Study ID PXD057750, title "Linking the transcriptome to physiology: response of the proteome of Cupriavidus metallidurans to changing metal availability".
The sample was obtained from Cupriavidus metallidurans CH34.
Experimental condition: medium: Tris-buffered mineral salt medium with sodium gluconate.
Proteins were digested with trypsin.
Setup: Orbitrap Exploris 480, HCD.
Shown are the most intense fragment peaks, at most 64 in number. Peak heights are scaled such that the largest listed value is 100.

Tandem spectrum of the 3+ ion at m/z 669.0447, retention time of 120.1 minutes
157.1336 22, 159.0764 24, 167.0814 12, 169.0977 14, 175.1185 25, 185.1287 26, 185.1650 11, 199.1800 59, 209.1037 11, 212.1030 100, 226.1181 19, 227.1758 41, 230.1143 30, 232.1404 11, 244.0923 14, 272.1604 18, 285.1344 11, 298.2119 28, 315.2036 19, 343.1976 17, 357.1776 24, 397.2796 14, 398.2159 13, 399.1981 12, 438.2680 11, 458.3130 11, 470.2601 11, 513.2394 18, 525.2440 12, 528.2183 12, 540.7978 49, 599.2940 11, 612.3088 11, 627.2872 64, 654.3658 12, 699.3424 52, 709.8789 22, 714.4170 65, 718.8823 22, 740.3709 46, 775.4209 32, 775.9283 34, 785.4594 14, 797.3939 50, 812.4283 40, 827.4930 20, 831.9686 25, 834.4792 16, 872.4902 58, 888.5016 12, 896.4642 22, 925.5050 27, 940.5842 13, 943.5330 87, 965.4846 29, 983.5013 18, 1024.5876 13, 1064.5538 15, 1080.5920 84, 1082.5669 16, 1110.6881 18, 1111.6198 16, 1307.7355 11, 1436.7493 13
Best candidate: ASALLLENIHASAQQLLGR
Certainty: 99%
Chemical formula: C87H149N27O27; Precursor error: +0.3 ppm; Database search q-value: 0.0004; Protein match: D-3-phosphoglycerate dehydrogenase, NAD-binding (serA2, Q1LEM4); Taxon: Cupriavidus metallidurans; Residues whose order the peaks leave open: A1-S2, N8-I9
Peak annotations: 157.13: internal AL-CO | 159.08: b2 | 175.12: y1 | 185.13: internal AL | 199.18: internal LL-CO | 209.10: internal HA | 212.10: b3-H2O | 227.18: internal LL | 230.11: b3 | 232.14: y2 | 244.09: internal EN | 272.16: internal SAL | 298.21: internal ALL | 315.20: a4 | 343.20: b4 | 357.18: internal LEN | 438.27: b5-H2O | 458.31: y4 | 470.26: internal LLEN | 540.80: y10++ | 654.37: y12++ | 709.88: y13-H2O++ | 714.42: y6 | 718.88: y13++ | 775.42: y14++ | 775.93: y14++ isotope | 785.46: y7 | 831.97: y15++ | 872.49: y8 | 888.50: y16++ | 925.51: y9-H2O | 943.53: y9 | 1080.59: y10 | 1307.74: y12 | 1436.75: y13